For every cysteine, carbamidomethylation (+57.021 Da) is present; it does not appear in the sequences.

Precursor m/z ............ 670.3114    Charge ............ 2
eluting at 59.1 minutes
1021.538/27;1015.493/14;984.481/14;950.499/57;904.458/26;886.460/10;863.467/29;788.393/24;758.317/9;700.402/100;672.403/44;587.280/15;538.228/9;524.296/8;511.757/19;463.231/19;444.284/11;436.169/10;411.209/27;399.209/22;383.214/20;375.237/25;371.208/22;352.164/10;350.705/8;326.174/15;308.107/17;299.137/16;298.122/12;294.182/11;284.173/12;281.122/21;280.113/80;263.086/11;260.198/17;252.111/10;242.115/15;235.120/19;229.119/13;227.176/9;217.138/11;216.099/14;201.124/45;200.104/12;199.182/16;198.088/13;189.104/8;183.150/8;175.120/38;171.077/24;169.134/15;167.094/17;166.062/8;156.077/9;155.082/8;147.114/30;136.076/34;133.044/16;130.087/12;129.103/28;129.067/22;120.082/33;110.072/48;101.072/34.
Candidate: CFQGFITDSHK
Probability: 99%
Mods: only the fixed ones
Chemical formula: C59H86N16O18S
Precursor error: +4.2 ppm
Explained intensity: 30%
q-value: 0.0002
From protein: CAP1-binding-protein (YBP1, Q5AKU3)
Species: Candida albicans
Neutral mass: 1338.608 Da
Order not fixed by the main ion series: C1-F2, G4-I6, T7-D8
Fragment matches: 101.072 is imm Q, 110.072 is imm H, 120.082 is imm F, 129.103 is y1-H2O, 130.087 is y1-NH3, 133.044 is a1, 147.114 is y1, 280.113 is a2, 284.173 is y2, 308.107 is b2, 371.208 is y3, 436.169 is b3, 587.280 is y5, 886.460 is y8-H2O, 904.458 is y8, 1015.493 is y9-NH3

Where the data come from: Sampled organism(s): Candida albicans. The sample: material: isolated mitochondria; extract: FASP trypsin digest. Protease used: trypsin. The fragmentation method was HCD, and the measurements were made on LTQ Orbitrap Elite.